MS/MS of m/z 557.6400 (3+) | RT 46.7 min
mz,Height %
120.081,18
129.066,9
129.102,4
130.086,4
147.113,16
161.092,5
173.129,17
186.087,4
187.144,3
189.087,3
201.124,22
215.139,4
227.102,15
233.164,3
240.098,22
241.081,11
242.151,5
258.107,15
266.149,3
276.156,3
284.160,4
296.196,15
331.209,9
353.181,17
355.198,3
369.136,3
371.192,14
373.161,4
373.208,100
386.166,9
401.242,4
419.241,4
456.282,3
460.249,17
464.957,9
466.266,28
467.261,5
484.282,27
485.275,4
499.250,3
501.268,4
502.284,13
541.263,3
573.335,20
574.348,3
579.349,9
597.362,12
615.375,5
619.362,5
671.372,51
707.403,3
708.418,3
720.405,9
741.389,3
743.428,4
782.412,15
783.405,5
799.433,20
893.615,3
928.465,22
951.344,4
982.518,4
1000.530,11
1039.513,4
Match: ISLSTLQQ(deam)QLGQPEK
Confidence: 70%
Also possible: ISLSTLQQQLGQPEK picked at isotope +1 [15%]
A deamidated peptide is hard to tell from a heavier isotope of the unmodified one.
Measured neutral mass: 1669.898 Da
What each peak is for the leading candidate:
mz,ion
147.113,y1
276.156,y2
373.208,y3
501.268,y4
671.372,y6
799.433,y7
928.465,y8
201.124,b2
401.242,b4
502.284,b5
615.375,b6
743.428,b7
1000.530,b9
129.102,y1-H2O
130.086,y1-NH3
355.198,y3-H2O
541.263,y5-NH3
782.412,y7-NH3
1039.513,y9-NH3
296.196,b3-H2O
484.282,b5-H2O
597.362,b6-H2O
982.518,b9-H2O
173.129,a2
161.092,internal-ST-CO
186.087,internal-GQ
187.144,internal-TL-CO
189.087,internal-ST
215.139,internal-TL
227.102,internal-PE
242.151,internal-LQ
258.107,internal-QQ(deam)
371.192,internal-LQQ(deam)
386.166,internal-QQ(deam)Q
499.250,internal-LQQ(deam)Q

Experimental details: Sample source (organism): Homo sapiens. Proteins were subjected to digestion with trypsin. The method of fragmentation was HCD.